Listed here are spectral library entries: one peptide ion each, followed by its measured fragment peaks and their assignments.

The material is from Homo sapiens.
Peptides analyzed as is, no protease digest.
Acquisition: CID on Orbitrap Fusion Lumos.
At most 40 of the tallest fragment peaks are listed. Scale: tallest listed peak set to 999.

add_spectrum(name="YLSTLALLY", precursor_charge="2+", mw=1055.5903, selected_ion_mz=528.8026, ions=[(151.0868, 75), (165.0545, 93), (178.2576, 184), (182.0810, 359, "y1"), (199.1804, 51, "internal-LL-CO"), (227.1752, 142, "internal-LL"), (295.1649, 405, "y2"), (387.2002, 56), (392.2225, 37), (408.2487, 851, "y3"), (438.2673, 137), (448.2623, 42), (472.6280, 33), (479.2863, 290, "y4"), (493.2072, 36), (493.2429, 51), (494.9751, 103), (495.6467, 49), (496.2758, 82), (500.9797, 36), (510.2043, 35), (510.2438, 44), (510.2942, 196), (510.7265, 45), (511.1000, 37), (511.2174, 97), (511.2537, 111), (543.2810, 143), (560.3075, 34, "b5-H2O"), (578.3186, 285, "b5"), (631.3442, 87, "b6-H2O"), (649.3554, 999, "b6"), (665.2950, 43), (726.4157, 47), (744.4307, 78, "b7-H2O"), (762.4404, 468, "b7"), (839.5071, 44), (855.4169, 59), (857.5129, 220, "b8-H2O"), (875.5237, 837, "b8")])
ID confidence: 0.99

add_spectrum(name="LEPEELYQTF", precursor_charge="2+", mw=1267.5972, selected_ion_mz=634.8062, ions=[(178.2534, 27), (178.2633, 91), (267.1339, 20, "y2"), (377.1815, 44, "y3-H2O"), (392.2960, 22), (393.2971, 72), (395.1920, 128, "y3"), (411.3069, 39), (429.3192, 22), (442.2428, 47), (447.3286, 55), (465.3408, 55), (469.2294, 26, "b4"), (504.7361, 39), (534.2906, 54), (540.2447, 68, "y4-H2O"), (542.3312, 25), (544.2615, 42), (558.2554, 839, "y4"), (560.3599, 27), (562.3582, 179), (578.3716, 19), (580.3692, 176), (598.2726, 73, "b5"), (598.3815, 274), (611.2299, 76), (612.2964, 28), (614.3875, 24), (616.3916, 583), (617.0285, 19), (655.7286, 27), (657.3444, 52), (671.3398, 97, "y5"), (682.1982, 19), (711.3558, 999, "b6"), (724.3163, 36), (800.3811, 44, "y6"), (874.4194, 228, "b7"), (1002.4788, 45, "b8"), (1008.4703, 46, "y8-H2O")])
ID confidence: 0.99

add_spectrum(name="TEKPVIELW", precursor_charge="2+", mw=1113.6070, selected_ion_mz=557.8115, ions=[(151.0869, 125), (178.2552, 177), (178.2652, 149), (182.0808, 77), (188.0704, 224), (205.0968, 244, "y1"), (240.0974, 110), (288.2028, 222), (318.1805, 184, "y2"), (387.2709, 225), (390.2807, 107), (444.2931, 99), (455.7652, 251, "b8^2"), (459.7341, 66), (468.2089, 199), (473.3121, 141), (477.2666, 70), (483.7433, 135), (492.7485, 442), (539.3259, 80), (540.2048, 103), (540.2894, 95), (541.2040, 223), (599.2074, 109), (648.2769, 225), (668.3966, 187, "b6"), (672.4022, 164), (680.4344, 65), (704.3293, 63), (712.2907, 168), (714.3497, 87), (756.4277, 136, "y6"), (797.4400, 351, "b7"), (804.4456, 84), (811.3594, 103), (853.4636, 78), (858.4841, 343), (884.5228, 121, "y7"), (910.5243, 999, "b8"), (967.4661, 78)])
ID confidence: 0.99

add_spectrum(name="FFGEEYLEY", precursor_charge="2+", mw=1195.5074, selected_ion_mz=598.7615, ions=[(178.2589, 512), (182.0810, 229, "y1"), (184.0732, 171), (292.1849, 89), (293.1126, 180, "y2-H2O"), (295.1643, 108), (311.1228, 83, "y2"), (378.2789, 214), (395.2758, 103), (396.2881, 103), (413.2890, 127), (414.2975, 113), (424.2077, 106, "y3"), (430.2949, 148), (431.2979, 401), (432.2734, 114), (432.3090, 332), (481.2080, 84, "b4"), (481.2900, 97), (482.2847, 107), (515.2489, 121), (518.2599, 95), (536.2704, 100), (545.3395, 125), (547.3419, 154), (562.3401, 102), (563.3499, 103), (580.2850, 187), (580.3462, 236), (581.3613, 279), (610.2506, 170, "b5"), (662.2850, 269), (683.3051, 116), (773.3124, 168, "b6"), (885.3808, 105), (886.3968, 244, "b7"), (903.3898, 240), (998.4617, 158), (1015.4398, 999, "b8"), (1016.4564, 705)])
ID confidence: 0.99

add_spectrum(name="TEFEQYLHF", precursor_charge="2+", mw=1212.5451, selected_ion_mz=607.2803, ions=[(178.2550, 106), (178.2650, 105), (182.0811, 63), (203.1026, 116, "a2"), (231.0974, 227, "b2"), (277.1177, 50, "internal-EF"), (285.1343, 44, "y2-H2O"), (303.1452, 151, "y2"), (345.1444, 130), (378.1662, 83, "b3"), (416.2290, 73, "y3"), (422.2681, 63), (440.2790, 260), (492.2114, 111), (492.2375, 93, "y7^2"), (504.3094, 65), (507.2080, 70, "b4"), (516.2666, 90), (524.7409, 115, "b8^2"), (525.3042, 96), (559.2364, 176), (579.2932, 201, "y4"), (589.3277, 152), (589.7668, 56), (635.2700, 66, "b5"), (655.2770, 205), (707.3509, 147, "y5"), (722.3002, 223), (798.3285, 47, "b6"), (818.3818, 50, "y6-H2O"), (836.3942, 243, "y6"), (869.3670, 137), (893.4100, 49, "b7-H2O"), (903.4636, 47), (911.4136, 119, "b7"), (948.5503, 74), (983.4626, 999, "y7"), (1014.4222, 46), (1031.5206, 52), (1032.4305, 266)])
ID confidence: 0.99

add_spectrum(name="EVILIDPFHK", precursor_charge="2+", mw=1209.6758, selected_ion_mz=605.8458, ions=[(183.1127, 67), (199.1804, 42, "internal-IL-CO"), (201.1232, 98, "a2"), (211.1075, 45, "b2-H2O"), (227.1752, 31, "internal-IL"), (229.1179, 91, "b2"), (284.1711, 29, "y2"), (296.1964, 61), (324.1913, 211, "b3-H2O"), (342.2018, 246, "b3"), (409.2805, 96), (415.1635, 95), (417.1692, 84), (427.2907, 54, "a4"), (435.2472, 101, "y7^2"), (437.2753, 377, "b4-H2O"), (455.2859, 259, "b4"), (491.7892, 392, "y8^2"), (510.2823, 60, "y4-H2O"), (515.7087, 44), (522.3652, 32), (528.2925, 999, "y4"), (540.3748, 36, "a5"), (550.3596, 169, "b5-H2O"), (568.3702, 139, "b5"), (588.3307, 93), (596.8397, 144, "prec-H2O^2"), (597.3411, 195, "prec-H2O^2 iso1"), (625.3090, 62, "y5-H2O"), (643.3196, 941, "y5"), (665.3864, 32, "b6-H2O"), (683.3972, 182, "b6"), (738.3920, 41, "y6-H2O"), (756.4036, 911, "y6"), (869.4878, 601, "y7"), (901.3693, 46), (982.5717, 230, "y8"), (1030.4116, 63), (1046.5670, 54, "b9-H2O"), (1064.5775, 125, "b9")])
ID confidence: 0.99